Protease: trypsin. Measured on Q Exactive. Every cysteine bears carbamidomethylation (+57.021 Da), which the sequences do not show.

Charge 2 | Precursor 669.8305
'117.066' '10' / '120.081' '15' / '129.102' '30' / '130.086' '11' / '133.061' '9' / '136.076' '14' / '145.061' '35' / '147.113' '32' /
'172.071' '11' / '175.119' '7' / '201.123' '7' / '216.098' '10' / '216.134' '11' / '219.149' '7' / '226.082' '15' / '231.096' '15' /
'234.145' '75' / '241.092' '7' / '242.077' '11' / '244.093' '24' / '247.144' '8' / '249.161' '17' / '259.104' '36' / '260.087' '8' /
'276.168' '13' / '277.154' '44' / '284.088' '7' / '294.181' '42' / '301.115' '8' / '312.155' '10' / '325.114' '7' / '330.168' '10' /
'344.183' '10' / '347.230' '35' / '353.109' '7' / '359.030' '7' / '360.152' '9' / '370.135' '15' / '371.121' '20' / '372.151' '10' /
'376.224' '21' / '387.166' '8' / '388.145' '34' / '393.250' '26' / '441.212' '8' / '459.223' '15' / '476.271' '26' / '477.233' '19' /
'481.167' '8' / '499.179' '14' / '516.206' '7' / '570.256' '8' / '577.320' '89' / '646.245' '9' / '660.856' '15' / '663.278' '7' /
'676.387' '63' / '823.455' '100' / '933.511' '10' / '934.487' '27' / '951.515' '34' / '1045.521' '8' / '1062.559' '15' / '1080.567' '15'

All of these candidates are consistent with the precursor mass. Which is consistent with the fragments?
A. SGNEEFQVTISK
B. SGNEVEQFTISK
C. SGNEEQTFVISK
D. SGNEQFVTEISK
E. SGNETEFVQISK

D fits best. Matched b and y ions: 8 for A, 8 for B, 8 for C, 14 for D and 8 for E.

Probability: 99%
Fragment assignments: y7 (823.455) | y5 (577.320) | y2 (234.145) | y6 (676.387) | b3 (259.104) | b2 (145.061) | y3 (347.230) | b4 (388.145) | y8 (951.515) | y1 (147.113) | y1-H2O (129.102) | y8-NH3 (934.487) | y4 (476.271) | NE internal (244.093) | b4-NH3 (371.121) | FVTE internal (477.233) | immonium F (120.081) | b4-H2O (370.135) | y9 (1080.567) | NE-H2O internal (226.082) | TE internal (231.096) | y9-H2O (1062.559) | b5-NH3 (499.179) | y2-H2O (216.134) | GN internal (172.071) | b3-NH3 (242.077) | y1-NH3 (130.086) | VTE-H2O internal (312.155) | NEQ internal (372.151) | a2 (117.066) | y8-H2O (933.511) | VTE internal (330.168) | NE-CO internal (216.098) | TEI internal (344.183) | a4 (360.152) | b6-NH3 (646.245) | GNE internal (301.115) | FV internal (247.144) | b3-H2O (241.092) | b5 (516.206) | FV-CO internal (219.149) | VT internal (201.123) | b6 (663.278)